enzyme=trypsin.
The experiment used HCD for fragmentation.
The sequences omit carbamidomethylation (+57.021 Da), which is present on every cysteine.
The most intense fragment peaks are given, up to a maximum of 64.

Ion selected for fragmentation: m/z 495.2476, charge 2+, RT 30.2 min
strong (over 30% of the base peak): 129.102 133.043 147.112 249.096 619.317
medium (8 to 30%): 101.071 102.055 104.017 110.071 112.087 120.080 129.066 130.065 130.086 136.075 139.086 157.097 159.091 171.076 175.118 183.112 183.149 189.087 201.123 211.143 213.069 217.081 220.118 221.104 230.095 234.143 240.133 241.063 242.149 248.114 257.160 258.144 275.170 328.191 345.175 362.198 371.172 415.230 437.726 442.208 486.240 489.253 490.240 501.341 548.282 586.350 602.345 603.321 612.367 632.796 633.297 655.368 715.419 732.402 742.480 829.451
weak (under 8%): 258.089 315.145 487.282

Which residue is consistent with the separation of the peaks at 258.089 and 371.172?
Taking the difference yields 113.083, in agreement with leucine or isoleucine (L/I), residue mass 113.084.

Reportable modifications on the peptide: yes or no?
The answer is no.

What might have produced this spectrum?
CPLAWQSK 99%

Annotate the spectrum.
101.071: imm. Q, 129.102: y1-H2O, 130.086: y1-NH3, 133.043: a1, 147.112: y1, 159.091: imm. W, 230.095: a2, 234.143: y2, 258.089: b2, 345.175: y3-NH3, 362.198: y3, 371.172: b3, 415.230: y7^2, 442.208: b4, 486.240: precursor-H2O^2, 548.282: y4, 619.317: y5, 732.402: y6, 829.451: y7

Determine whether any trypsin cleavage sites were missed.
Count: 0.